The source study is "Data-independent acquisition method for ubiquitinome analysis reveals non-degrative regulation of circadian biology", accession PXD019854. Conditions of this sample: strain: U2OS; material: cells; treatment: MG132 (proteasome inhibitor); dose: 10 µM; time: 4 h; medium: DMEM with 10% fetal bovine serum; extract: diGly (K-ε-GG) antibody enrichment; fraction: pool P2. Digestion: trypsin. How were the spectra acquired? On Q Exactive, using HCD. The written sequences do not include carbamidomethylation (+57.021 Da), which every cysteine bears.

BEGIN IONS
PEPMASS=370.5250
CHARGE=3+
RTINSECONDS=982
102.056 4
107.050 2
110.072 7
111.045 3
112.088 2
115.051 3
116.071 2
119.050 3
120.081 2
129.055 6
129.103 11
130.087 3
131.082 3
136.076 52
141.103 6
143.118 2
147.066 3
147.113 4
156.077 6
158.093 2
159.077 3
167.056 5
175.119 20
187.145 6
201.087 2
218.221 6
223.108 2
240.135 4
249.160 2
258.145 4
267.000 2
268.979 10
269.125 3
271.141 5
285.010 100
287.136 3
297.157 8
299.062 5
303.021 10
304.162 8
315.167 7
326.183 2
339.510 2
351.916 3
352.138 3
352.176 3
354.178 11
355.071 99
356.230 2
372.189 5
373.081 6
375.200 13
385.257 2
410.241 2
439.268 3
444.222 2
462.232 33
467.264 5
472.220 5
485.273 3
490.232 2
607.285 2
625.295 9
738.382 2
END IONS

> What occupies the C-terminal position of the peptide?
It is arginine (R).

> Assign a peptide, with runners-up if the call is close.
EK[GG]IYSAER, probability 0.99

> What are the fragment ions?
175.119 is y1+, 304.162 is y2+, 375.200 is y3+, 462.232 is y4+, 625.295 is y5+, 738.382 is y6+, 372.189 is b2+, 485.273 is b3+, 158.093 is y1-NH3+, 287.136 is y2-NH3+, 444.222 is y4-H2O+, 223.108 is y4-NH3++, 607.285 is y5-H2O+, 354.178 is b2-H2O+, 467.264 is b3-H2O+, 102.056 is a1+, 112.088 is Imm-R-NH3, 136.076 is Imm-Y

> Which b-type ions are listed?
b2 and b3.

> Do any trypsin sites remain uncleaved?
Zero missed sites.